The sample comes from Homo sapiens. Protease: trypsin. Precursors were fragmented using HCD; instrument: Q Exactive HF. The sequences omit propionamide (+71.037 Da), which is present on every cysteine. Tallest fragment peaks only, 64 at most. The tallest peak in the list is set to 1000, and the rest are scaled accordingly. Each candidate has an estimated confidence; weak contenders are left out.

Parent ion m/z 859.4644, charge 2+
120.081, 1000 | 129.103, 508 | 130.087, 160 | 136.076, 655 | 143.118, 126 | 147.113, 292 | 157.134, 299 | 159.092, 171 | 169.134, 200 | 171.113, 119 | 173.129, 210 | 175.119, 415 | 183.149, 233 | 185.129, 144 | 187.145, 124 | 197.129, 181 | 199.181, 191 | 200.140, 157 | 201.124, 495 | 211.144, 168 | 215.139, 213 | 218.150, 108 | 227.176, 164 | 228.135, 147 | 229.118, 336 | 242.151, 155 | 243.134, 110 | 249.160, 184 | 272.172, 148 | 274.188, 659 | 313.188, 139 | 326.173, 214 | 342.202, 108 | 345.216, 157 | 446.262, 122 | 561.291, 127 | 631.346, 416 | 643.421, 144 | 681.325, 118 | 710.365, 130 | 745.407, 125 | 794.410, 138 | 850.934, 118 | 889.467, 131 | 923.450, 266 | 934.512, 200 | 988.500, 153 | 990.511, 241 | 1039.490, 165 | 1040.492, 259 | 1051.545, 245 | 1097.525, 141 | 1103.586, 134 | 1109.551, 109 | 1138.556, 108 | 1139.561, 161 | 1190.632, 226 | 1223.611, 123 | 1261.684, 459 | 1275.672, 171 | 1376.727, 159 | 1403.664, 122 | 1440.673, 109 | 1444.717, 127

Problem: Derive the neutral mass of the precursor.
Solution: The neutral mass is 1716.914 Da, from (m/z − 1.00728) × 2.

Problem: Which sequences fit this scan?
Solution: {"DLLDPIKELYEDVR": "90%"}

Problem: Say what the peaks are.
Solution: 136.076 is Y immonium, 175.119 is y1, 201.124 is a2, 229.118 is b2, 274.188 is y2, 326.173 is internal LDP, 342.202 is b3, 631.346 is y10++, 681.325 is y5, 745.407 is y12++, 794.410 is y6, 850.934 is parent-NH3++, 923.450 is y7, 1051.545 is y8, 1261.684 is y10, 1376.727 is y11, 1444.717 is b12

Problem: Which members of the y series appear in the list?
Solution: y1, y2, y5, y6, y7, y8, y10, y11 and y12.

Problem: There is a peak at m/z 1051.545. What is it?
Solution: m/z 1051.545 is identified as y8, representing the last 8 residues (KELYEDVR), charge 1+.

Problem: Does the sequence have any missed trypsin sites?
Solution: 1 in total, after K7.